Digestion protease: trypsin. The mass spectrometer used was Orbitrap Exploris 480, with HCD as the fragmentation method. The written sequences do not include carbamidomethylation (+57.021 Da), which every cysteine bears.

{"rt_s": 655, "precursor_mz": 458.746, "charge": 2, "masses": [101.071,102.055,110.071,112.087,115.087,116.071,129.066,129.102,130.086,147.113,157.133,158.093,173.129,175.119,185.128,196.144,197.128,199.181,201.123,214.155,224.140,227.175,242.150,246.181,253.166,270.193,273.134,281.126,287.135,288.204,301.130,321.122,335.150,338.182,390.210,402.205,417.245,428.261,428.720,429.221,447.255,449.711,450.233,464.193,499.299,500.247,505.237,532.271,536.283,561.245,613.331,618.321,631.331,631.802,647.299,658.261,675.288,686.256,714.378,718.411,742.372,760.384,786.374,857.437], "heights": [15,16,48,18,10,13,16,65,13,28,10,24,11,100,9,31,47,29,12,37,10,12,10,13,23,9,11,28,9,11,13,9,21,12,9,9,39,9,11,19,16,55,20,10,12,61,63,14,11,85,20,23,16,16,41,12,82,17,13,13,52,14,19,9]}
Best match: no peptide assigned
Observed mass: 915.477 Da